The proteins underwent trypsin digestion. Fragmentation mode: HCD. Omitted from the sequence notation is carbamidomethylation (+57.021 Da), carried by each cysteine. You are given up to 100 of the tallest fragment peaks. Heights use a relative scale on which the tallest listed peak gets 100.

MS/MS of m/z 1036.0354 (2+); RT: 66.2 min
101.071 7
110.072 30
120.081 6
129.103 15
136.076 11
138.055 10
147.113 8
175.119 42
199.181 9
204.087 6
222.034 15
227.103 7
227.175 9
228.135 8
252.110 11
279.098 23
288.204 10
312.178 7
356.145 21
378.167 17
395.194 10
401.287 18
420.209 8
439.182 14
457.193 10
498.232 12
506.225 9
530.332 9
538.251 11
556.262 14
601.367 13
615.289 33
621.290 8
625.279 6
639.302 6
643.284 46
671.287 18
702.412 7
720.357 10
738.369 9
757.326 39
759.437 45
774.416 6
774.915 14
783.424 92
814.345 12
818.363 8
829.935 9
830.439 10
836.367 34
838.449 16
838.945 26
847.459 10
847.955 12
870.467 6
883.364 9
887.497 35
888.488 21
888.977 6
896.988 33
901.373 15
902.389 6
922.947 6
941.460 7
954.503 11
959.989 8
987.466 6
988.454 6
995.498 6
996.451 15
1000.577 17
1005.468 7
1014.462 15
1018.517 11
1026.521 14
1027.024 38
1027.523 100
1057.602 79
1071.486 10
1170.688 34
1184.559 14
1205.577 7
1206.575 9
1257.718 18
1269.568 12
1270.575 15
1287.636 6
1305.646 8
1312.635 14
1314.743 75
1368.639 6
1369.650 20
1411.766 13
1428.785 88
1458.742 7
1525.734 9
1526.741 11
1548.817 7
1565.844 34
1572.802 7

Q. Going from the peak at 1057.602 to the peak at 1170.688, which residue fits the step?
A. They sit 113.086 apart, and that matches leucine or isoleucine (L/I) (residue mass 113.084).

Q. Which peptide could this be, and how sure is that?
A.
1. YDVQHNGSLGLQGTAELLR (confidence 99%)

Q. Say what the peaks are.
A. 175.119 -> y1; 288.204 -> y2; 401.287 -> y3; 530.332 -> y4; 601.367 -> y5; 702.412 -> y6; 759.437 -> y7; 887.497 -> y8; 1000.577 -> y9; 1057.602 -> y10; 1170.688 -> y11; 1257.718 -> y12; 1314.743 -> y13; 1428.785 -> y14; 1565.844 -> y15; 783.424 -> y15 2+; 847.459 -> y16 2+; 896.988 -> y17 2+; 954.503 -> y18 2+; 279.098 -> b2; 378.167 -> b3; 506.225 -> b4; 643.284 -> b5; 757.326 -> b6; 814.345 -> b7; 901.373 -> b8; 1014.462 -> b9; 1071.486 -> b10; 1184.559 -> b11; 1312.635 -> b12; 1369.650 -> b13; 870.467 -> y8-NH3; 1411.766 -> y14-NH3; 1548.817 -> y15-NH3; 774.416 -> y15-H2O 2+; 774.915 -> y15-NH3 2+; 838.449 -> y16-H2O 2+; 838.945 -> y16-NH3 2+; 625.279 -> b5-H2O; 883.364 -> b8-H2O; 996.451 -> b9-H2O; 615.289 -> a5; 1027.024 -> prec-H2O 2+; 1027.523 -> prec-NH3 2+; 199.181 -> internal LL-CO; 227.175 -> internal LL; 228.135 -> internal VQ; 252.110 -> internal HN; 101.071 -> Imm-Q; 110.072 -> Imm-H; 136.076 -> Imm-Y; 847.955 -> y16 2+ iso1

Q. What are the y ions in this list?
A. y1, y2, y3, y4, y5, y6, y7, y8, y9, y10, y11, y12, y13, y14, y15, y16, y17 and y18.